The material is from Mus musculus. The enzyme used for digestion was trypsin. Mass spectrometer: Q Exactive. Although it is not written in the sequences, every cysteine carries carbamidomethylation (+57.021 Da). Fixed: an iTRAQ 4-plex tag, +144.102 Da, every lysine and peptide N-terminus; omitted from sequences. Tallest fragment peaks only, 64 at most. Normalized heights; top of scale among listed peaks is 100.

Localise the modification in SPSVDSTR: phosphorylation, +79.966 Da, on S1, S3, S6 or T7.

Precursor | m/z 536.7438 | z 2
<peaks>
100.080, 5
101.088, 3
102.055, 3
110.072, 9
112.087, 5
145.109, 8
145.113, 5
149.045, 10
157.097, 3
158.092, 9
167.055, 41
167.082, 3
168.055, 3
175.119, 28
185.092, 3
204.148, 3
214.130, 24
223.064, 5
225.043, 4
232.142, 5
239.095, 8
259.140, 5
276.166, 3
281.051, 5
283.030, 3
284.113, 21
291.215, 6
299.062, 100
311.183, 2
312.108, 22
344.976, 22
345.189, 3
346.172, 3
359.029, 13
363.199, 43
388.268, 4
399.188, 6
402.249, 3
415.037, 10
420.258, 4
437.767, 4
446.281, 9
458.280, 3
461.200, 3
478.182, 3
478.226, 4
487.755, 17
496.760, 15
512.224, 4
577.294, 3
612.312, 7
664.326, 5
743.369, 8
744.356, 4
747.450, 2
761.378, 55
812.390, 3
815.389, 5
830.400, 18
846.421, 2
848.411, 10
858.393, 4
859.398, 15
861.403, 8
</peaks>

The site is S1: S[+79.9663]PSVDSTR. Putting the modification on S1 matches b1+ at 312.108, y6+ at 664.326 and y7+ at 761.378; putting it on S3 does not. Ion(s) b1+ at 312.108, y3+ at 363.199 and y7+ at 761.378: match for S1, no match for S6. When tested against b1+ at 312.108, y3+ at 363.199 and y7+ at 761.378, the placement at S1 holds and the placement at T7 does not.

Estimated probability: 99%
Identified fragments: 112.087 (imm(R-NH3)), 145.109 (intact tag), 158.092 (y1-NH3+), 175.119 (y1+), 259.140 (y2-NH3+), 276.166 (y2+), 284.113 (a1+), 311.183 (b2-H3PO4+), 312.108 (b1+), 345.189 (y3-H2O+), 346.172 (y3-NH3+), 363.199 (y3+), 399.188 (internal PSVD), 461.200 (y4-NH3+), 478.182 (b3-H2O+), 478.226 (y4+), 487.755 (prec-H3PO4++), 577.294 (y5+), 612.312 (b5-H3PO4+), 664.326 (y6+), 743.369 (y7-H2O+), 744.356 (y7-NH3+), 761.378 (y7+)